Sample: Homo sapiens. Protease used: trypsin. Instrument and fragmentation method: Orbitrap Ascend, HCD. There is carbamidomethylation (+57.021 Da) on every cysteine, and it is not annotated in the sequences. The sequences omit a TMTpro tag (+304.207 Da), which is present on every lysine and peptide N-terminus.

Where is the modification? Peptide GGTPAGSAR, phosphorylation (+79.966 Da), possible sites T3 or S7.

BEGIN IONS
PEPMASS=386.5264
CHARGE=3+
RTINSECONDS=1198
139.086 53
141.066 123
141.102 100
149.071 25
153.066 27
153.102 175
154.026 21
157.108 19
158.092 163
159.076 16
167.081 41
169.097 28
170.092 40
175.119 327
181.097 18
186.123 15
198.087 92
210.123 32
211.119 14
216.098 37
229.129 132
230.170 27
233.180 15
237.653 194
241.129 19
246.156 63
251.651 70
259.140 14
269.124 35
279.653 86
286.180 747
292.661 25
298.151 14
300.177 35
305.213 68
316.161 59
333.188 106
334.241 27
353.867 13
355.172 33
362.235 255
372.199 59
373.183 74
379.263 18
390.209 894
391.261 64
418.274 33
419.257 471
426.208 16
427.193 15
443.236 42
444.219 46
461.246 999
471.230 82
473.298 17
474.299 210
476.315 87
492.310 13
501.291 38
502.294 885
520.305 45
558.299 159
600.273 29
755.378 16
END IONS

Looking at y4+ at 390.209, y5+ at 461.246 and y6+ at 558.299, the match is with T3, not with S7. Localized to T3: GGT[+79.9663]PAGSAR.

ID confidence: secure
Ions assigned: 141.066 (internal-SA-H2O); 141.102 (internal-PA-CO); 157.108 (y1-H2O+); 158.092 (y1-NH3+); 159.076 (internal-SA); 169.097 (internal-PA); 175.119 (y1+); 198.087 (internal-AGS-H2O); 216.098 (internal-AGS); 229.129 (y2-NH3+); 246.156 (y2+); 279.653 (y6++); 305.213 (whole tag); 316.161 (y3-NH3+); 333.188 (y3+); 334.241 (a1+); 353.867 (prec-H3PO4+++); 362.235 (b1+); 372.199 (y4-H2O+); 373.183 (y4-NH3+); 390.209 (y4+); 391.261 (a2+); 419.257 (b2+); 443.236 (y5-H2O+); 444.219 (y5-NH3+); 461.246 (y5+); 502.294 (b3-H3PO4+); 558.299 (y6+); 600.273 (b3+)